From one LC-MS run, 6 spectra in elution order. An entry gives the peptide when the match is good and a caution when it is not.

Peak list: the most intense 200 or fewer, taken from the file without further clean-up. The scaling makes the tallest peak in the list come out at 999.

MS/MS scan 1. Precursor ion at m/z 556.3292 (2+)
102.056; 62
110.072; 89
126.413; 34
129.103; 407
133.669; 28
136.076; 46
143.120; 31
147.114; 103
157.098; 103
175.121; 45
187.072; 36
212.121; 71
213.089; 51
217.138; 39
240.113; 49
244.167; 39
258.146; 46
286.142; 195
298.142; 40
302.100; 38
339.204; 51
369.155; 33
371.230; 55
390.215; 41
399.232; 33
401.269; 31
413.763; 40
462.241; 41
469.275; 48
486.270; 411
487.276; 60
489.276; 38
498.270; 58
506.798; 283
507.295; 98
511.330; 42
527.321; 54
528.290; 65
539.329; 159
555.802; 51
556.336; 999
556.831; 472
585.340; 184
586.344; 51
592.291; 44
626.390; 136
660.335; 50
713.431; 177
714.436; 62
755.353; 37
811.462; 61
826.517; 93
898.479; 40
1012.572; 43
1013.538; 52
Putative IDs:
- VGEIKVPGGQK | near certain
Monoisotopic mass: 1110.6397 Da; Share of listed intensity explained: 46%
Fragment annotation: imm E (102.056) | a2 (129.103) | y1 (147.114) | b2 (157.098) | GE internal (187.072) | a3 (258.146) | b3 (286.142) | a4 (371.230) | b4 (399.232) | y8^2 (413.763) | y9-H2O^2 (469.275) | y5 (486.270) | y5 isotope (487.276) | y10^2 (506.798) | b5 (527.321) | y6 (585.340) | y6 isotope (586.344) | b6 (626.390) | y7 (713.431) | y7 isotope (714.436) | y8 (826.517)

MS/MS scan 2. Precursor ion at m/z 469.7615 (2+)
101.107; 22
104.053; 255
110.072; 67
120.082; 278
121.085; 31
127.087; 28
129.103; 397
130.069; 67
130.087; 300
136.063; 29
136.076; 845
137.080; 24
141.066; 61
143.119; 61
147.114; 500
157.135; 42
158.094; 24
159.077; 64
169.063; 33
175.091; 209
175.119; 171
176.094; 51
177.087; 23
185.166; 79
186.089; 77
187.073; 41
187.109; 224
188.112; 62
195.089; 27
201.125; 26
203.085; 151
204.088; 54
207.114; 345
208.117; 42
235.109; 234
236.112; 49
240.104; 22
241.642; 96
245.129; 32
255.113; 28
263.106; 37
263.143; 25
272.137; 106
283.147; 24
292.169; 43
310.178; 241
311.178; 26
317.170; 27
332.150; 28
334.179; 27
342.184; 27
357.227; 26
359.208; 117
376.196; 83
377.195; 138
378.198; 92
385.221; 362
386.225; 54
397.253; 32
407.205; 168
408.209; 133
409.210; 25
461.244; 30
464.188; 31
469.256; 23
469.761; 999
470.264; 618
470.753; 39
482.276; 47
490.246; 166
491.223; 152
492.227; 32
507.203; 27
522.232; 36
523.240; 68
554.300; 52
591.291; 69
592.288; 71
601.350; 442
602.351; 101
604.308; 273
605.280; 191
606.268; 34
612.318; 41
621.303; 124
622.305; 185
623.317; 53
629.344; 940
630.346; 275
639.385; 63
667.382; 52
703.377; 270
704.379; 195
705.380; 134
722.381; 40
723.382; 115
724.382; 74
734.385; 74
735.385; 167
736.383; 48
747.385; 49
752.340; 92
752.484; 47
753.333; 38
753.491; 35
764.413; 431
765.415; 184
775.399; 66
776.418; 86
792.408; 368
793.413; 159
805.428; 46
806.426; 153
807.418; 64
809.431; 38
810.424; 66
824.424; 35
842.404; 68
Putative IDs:
- RDLPFYK | very likely
Monoisotopic mass: 937.5022 Da; Share of listed intensity explained: 53%
Fragment annotation: imm K (101.107) | imm F (120.082) | imm F isotope (121.085) | y1-H2O (129.103) | y1-NH3 (130.087) | imm Y (136.076) | imm Y isotope (137.080) | y1 (147.114) | b4^2 (241.642) | b2-NH3 (255.113) | b2 (272.137) | y2-H2O (292.169) | y2 (310.178) | a3 (357.227) | b3 (385.221) | b3 isotope (386.225) | precursor-NH3^2 (461.244) | precursor^2 (469.761) | precursor^2 isotope (470.264) | b4 (482.276) | y4 (554.300) | a5 (601.350) | a5 isotope (602.351) | b5-NH3 (612.318) | b5 (629.344) | b5 isotope (630.346) | y5 (667.382) | a6 (764.413) | a6 isotope (765.415) | b6 (792.408) | b6 isotope (793.413)

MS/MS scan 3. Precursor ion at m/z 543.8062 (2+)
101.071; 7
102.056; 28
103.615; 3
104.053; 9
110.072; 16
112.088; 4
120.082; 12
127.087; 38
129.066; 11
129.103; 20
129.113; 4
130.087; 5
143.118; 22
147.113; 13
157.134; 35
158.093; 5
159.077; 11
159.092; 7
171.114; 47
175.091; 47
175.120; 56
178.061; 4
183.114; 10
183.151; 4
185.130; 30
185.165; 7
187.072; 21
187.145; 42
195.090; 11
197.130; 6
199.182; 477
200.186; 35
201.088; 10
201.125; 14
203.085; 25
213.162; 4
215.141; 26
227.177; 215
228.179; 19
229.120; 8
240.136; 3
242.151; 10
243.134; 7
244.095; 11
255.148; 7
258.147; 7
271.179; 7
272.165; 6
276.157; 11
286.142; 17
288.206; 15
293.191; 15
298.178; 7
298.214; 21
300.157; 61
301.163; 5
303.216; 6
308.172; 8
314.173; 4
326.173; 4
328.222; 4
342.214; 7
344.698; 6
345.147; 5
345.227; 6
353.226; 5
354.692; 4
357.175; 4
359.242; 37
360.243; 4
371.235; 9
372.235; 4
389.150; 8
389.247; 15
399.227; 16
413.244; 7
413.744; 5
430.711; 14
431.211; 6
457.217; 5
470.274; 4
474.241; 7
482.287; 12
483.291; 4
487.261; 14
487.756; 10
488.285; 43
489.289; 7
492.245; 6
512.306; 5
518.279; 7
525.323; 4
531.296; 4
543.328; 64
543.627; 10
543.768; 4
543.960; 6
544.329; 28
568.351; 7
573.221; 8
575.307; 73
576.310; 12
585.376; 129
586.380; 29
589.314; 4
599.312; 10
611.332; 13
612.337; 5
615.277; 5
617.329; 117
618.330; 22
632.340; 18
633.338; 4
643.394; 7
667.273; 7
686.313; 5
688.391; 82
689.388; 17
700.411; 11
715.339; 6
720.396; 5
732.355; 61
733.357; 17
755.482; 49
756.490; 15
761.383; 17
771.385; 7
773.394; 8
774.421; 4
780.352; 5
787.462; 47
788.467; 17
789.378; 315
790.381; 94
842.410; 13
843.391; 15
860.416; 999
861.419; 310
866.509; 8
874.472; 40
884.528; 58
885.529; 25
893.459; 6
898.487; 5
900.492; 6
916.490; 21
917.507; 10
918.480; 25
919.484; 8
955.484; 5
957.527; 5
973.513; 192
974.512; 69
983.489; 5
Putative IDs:
- LGEVLGELEK | near certain
Monoisotopic mass: 1085.5968 Da; Share of listed intensity explained: 16%
Fragment annotation: imm E (102.056) | y1-H2O (129.103) | y1-NH3 (130.087) | a2 (143.118) | y1 (147.113) | b2 (171.114) | y2-H2O (258.147) | a3 (272.165) | y2 (276.157) | b3 (300.157) | b3 isotope (301.163) | y6^2 (344.698) | y3-H2O (371.235) | y3-H2O isotope (372.235) | y3 (389.247) | b4 (399.227) | y9^2 (487.261) | b5 (512.306) | y4 (518.279) | y5 (575.307) | y5 isotope (576.310) | y6 (688.391) | y6 isotope (689.388) | y7 (787.462) | y7 isotope (788.467) | y8-H2O (898.487) | y9 (973.513) | y9 isotope (974.512)
Looks chimeric with: TILETIENR, 2+, precursor 544.80. Ions: y1 (175.120) | b2 (215.141) | b3 (328.222) | y5 (632.340) | y6 (761.383) | y7 (874.472)

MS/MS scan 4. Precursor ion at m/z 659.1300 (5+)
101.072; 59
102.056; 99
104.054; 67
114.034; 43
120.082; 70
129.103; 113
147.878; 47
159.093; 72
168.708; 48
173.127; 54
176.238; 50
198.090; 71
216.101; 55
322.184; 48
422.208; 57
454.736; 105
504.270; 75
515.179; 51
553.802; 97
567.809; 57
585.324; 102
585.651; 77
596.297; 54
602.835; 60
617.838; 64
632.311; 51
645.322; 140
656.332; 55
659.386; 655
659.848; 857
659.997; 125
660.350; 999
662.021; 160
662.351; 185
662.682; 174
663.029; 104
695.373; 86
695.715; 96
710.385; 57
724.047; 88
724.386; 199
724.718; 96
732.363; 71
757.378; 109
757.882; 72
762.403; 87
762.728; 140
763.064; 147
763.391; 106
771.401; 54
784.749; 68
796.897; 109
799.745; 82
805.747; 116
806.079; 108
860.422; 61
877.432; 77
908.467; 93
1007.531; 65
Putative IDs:
- EPHWLSQEDSVTEKLMFQVVHAM[Oxidation]HLAGR | very likely
Monoisotopic mass: 3290.5965 Da; Share of listed intensity explained: 31%
Fragment annotation: imm Q (101.072) | a1 (102.056) | imm M (104.054) | imm F (120.082) | imm W (159.093) | y8^2 (454.736) | y9^2 (504.270) | y10^2 (553.802) | y15^3 (585.324) | y11^2 (617.838) | b5-H2O (645.322) | y17^3 (662.021) | y17^3 isotope (662.351) | y17^3 2nd isotope (662.682) | y19^3 (724.047) | y19^3 isotope (724.386) | y19^3 2nd isotope (724.718) | b6-H2O (732.363) | y20^3 (762.403) | y7 (771.401) | b7-H2O (860.422) | y8 (908.467) | y9 (1007.531)

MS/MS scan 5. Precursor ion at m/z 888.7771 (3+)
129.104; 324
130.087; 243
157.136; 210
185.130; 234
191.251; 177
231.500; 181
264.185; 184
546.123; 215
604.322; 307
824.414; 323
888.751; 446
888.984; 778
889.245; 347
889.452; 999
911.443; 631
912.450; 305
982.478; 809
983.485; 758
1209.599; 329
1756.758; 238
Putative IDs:
- ESLDGADALVNLAGENIASGYWTAAR | toss-up
Fragment annotation: AL-CO internal (157.136) | AL internal (185.130) | y5 (604.322) | y7 (824.414) | y8 (911.443) | y8 isotope (912.450) | y9 (982.478) | y9 isotope (983.485) | y11 (1209.599)

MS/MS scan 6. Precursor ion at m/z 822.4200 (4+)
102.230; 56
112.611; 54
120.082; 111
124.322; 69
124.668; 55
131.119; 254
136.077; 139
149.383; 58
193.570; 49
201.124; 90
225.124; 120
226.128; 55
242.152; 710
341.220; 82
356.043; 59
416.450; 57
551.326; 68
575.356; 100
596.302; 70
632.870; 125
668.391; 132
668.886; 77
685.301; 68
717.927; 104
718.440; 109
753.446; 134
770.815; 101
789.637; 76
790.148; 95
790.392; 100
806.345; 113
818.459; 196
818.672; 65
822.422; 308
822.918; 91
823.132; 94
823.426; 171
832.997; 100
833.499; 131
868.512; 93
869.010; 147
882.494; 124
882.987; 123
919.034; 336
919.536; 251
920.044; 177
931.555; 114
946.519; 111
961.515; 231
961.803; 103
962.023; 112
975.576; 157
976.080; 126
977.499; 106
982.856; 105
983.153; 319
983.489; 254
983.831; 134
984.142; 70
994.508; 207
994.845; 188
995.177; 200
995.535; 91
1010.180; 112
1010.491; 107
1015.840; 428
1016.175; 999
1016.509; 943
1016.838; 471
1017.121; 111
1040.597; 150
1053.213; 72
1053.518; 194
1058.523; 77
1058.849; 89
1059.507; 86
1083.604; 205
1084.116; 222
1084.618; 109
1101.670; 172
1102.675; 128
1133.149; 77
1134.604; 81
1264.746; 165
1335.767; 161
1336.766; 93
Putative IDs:
- IQVDTERDNFM[Oxidation]SAEEAVAYGLIDKVLTSR | very likely
Monoisotopic mass: 3285.6187 Da; Share of listed intensity explained: 50%
Fragment annotation: imm F (120.082) | imm Y (136.077) | b2-NH3 (225.124) | b2 (242.152) | b3 (341.220) | y10^2 (551.326) | y5 (575.356) | y11^2 (632.870) | y12^2 (668.391) | y13^2 (717.927) | y14^2 (753.446) | y7 (818.459) | precursor^4 (822.422) | y16^2 (882.494) | y8 (931.555) | y18^2 (961.515) | y18^2 isotope (962.023) | y27^3 (1015.840) | y27^3 isotope (1016.175) | y27^3 2nd isotope (1016.509) | y27^3 3rd isotope (1016.838) | b9-H2O (1053.518) | y28^3 (1058.523) | y28^3 isotope (1058.849) | y10 (1101.670) | y10 isotope (1102.675) | y11 (1264.746) | y12 (1335.767) | y12 isotope (1336.766)

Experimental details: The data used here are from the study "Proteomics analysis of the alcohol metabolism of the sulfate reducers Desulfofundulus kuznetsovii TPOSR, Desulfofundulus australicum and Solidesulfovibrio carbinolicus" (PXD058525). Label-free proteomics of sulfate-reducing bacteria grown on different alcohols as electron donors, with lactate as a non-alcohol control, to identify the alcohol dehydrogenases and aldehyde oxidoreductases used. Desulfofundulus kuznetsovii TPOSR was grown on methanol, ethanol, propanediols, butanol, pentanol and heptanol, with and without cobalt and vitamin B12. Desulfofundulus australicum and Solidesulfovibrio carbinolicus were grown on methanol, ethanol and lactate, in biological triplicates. Proteolytic enzyme: trypsin. The instrument was Orbitrap Exploris 480, and the fragmentation method was HCD.